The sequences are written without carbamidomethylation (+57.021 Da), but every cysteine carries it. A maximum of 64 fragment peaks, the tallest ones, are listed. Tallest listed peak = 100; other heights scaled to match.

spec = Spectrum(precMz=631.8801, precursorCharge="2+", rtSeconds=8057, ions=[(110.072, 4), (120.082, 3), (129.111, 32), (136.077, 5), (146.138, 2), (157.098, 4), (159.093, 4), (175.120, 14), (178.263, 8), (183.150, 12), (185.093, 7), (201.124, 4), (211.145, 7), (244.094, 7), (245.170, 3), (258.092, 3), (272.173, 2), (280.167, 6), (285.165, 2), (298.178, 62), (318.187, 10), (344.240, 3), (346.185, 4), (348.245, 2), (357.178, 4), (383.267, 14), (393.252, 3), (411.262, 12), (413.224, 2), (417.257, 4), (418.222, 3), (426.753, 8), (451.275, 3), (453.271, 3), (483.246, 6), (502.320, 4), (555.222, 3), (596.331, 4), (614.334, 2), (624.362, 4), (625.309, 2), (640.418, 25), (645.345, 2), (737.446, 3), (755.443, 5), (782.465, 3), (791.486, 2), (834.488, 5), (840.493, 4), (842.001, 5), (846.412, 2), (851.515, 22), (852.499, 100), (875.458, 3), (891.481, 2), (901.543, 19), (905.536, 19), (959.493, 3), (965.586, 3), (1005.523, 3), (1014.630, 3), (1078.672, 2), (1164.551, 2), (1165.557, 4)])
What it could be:
1) SPLIPN[Deamidated]GPLVVR (prob. 99%)
PTMs: deamidation on N6; Chemical formula: C58H99N15O16; Theoretical neutral mass: 1261.7394 Da; Mass error: +4.9 ppm; Intensity explained: 53%; Bond coverage: 6 of 11; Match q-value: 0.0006; Source protein: Probable phosphonate ABC transporter, substrate-binding protein (RHE_CH00159, Q2KDV2); Location: 232-243; Neutral mass: 1261.746 Da; Order not shown by the fragments: S1-P2, G7-V11
Fragment ions: 157.098 = a2, 175.120 = y1, 183.150 = PL-CO internal, 185.093 = b2, 211.145 = PL internal, 280.167 = b3-H2O, 298.178 = b3, 383.267 = a4, 393.252 = b4-H2O, 411.262 = b4, 426.753 = y8 2+, 640.418 = y6, 755.443 = y7, 852.499 = y8, 965.586 = y9, 1078.672 = y10

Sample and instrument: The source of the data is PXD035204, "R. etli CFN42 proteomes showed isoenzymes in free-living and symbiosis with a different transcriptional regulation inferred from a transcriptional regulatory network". The biological source of the sample is Rhizobium etli CFN 42. Recorded for this sample: strain: CFN42; material: bacteroids from root nodules; setting: symbiosis with Phaseolus vulgaris; time: 18 days post-inoculation. The sample was digested using trypsin. The peptide ions were fragmented by HCD; the mass spectrometer was LTQ.